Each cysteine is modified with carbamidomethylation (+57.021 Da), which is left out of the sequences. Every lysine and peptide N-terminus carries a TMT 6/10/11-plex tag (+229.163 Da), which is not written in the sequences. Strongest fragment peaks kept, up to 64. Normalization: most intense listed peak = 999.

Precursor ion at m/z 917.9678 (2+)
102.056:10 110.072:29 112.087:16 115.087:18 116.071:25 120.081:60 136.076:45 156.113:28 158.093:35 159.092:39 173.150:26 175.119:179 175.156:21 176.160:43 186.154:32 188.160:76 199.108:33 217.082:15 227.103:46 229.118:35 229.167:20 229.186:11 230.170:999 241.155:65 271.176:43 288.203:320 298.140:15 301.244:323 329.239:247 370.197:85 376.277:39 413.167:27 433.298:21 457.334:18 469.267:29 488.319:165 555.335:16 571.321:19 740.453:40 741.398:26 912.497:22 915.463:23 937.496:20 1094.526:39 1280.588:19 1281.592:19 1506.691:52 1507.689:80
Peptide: VPEAN(deam)SSWMDTVIR
P(correct): 98%
PTMs: deamidation on N5; Formula: C77[13C]4H128N19[15N]O26S; Explained intensity: 77%; Cleavages seen: 7 of 13; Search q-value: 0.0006; From protein: Dihydrolipoyllysine-residue acetyltransferase component of pyruvate dehydrogenase complex, mitochondrial (Dlat, Q8BMF4); Protein positions: 486-499
Peaks accounted for:
102.056 10 imm. E
110.072 29 ?
112.087 16 imm. R-NH3
115.087 18 ?
116.071 25 ?
120.081 60 ?
136.076 45 ?
156.113 28 ?
158.093 35 y1-NH3
159.092 39 imm. W
173.150 26 ?
175.119 179 y1
175.156 21 ?
176.160 43 ?
186.154 32 ?
188.160 76 ?
199.108 33 int PE-CO
217.082 15 int DT
227.103 46 int PE
229.118 35 ?
229.167 20 ?
229.186 11 ?
230.170 999 cleaved tag
241.155 65 ?
271.176 43 y2-NH3
288.203 320 y2
298.140 15 int PEA
301.244 323 a1
329.239 247 b1
370.197 85 ?
376.277 39 ?
413.167 27 int PEAN(deam)
433.298 21 ?
457.334 18 ?
469.267 29 ?
488.319 165 y4
555.335 16 b3
571.321 19 ?
740.453 40 ?
741.398 26 b5
912.497 22 ?
915.463 23 b7
937.496 20 ?
1094.526 39 y9
1280.588 19 y11
1281.592 19 y11 isotope
1506.691 52 y13
1507.689 80 y13 isotope

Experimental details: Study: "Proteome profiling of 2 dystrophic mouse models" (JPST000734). Sample source (organism): Mus musculus. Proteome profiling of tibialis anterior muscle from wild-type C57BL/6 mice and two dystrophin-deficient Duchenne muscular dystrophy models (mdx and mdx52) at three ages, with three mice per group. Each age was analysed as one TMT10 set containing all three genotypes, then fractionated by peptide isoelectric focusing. The enzyme used for digestion was trypsin. Acquisition details: instrument Q Exactive, fragmentation HCD.